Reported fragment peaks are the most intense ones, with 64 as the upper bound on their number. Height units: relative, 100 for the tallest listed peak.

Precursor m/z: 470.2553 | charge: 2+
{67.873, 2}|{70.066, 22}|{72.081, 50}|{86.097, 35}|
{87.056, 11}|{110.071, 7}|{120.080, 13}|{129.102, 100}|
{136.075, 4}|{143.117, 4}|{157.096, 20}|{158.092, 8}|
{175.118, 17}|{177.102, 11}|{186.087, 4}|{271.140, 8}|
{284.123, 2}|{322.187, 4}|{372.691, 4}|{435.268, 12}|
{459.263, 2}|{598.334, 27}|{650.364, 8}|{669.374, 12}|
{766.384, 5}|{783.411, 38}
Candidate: GVNAYLFR
P(correct): 0.98
Other possibilities: n/a
Elemental formula: C44H66N12O11 | Monoisotopic mass: 938.4974 Da | Precursor error: -1.4 ppm | Bond coverage: 6 of 7 | From protein: Acyl-homoserine lactone acylase QuiP (quiP, Q88NU6) | Residues: 145-152 | Organism: Pseudomonas putida | Observed mass: 938.496 Da | Residues whose order the peaks leave open: G1-V2
Fragment assignments:
mz,ion
72.081,immonium V
86.097,immonium L/I
87.056,immonium N
120.080,immonium F
129.102,a2
136.075,immonium Y
157.096,b2
158.092,y1-NH3
175.118,y1
186.087,internal-NA
271.140,b3
322.187,y2
435.268,y3
598.334,y4
669.374,y5
766.384,y6-NH3
783.411,y6

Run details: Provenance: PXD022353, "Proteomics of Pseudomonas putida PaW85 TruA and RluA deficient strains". Biological source: Pseudomonas putida KT2440. Sample details: strain: PaW85 (KT2440 isogenic); material: whole cells; genotype: wild type; medium: M9 glucose + casamino acids; time: mid-log phase. Digestion protease: trypsin. The peptides were measured on LTQ Orbitrap XL.